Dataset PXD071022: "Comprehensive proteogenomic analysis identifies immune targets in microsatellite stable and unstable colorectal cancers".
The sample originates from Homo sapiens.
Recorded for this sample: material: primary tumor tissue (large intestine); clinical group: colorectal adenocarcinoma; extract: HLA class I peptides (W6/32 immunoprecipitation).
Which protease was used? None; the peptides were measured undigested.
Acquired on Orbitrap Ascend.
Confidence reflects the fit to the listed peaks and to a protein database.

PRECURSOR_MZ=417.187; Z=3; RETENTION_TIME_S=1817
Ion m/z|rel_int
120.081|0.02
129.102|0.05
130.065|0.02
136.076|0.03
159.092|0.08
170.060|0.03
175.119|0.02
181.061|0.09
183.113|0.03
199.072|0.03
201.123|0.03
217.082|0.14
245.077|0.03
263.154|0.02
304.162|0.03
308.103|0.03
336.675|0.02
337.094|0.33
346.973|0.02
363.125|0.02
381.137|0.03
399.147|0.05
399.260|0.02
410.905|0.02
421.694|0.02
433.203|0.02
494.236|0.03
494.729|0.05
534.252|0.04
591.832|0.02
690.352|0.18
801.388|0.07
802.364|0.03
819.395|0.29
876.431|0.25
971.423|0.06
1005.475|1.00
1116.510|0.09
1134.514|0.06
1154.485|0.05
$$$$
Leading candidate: DEWERTERE
Conf.: 0.99
Modified residues: none
From protein: Pre-mRNA-splicing factor ATP-dependent RNA helicase DHX16 (DHX16, O60231)
Organism: Homo sapiens
Explained peaks: 159.092 -> immonium W | 217.082 -> a2 | 245.077 -> b2 | 304.162 -> y2 | 336.675 -> y5-H2O++ | 433.203 -> y3 | 494.236 -> y7-H2O++ | 494.729 -> y7-NH3++ | 534.252 -> y4 | 690.352 -> y5 | 801.388 -> y6-H2O | 802.364 -> y6-NH3 | 819.395 -> y6 | 1005.475 -> y7 | 1116.510 -> y8-H2O | 1134.514 -> y8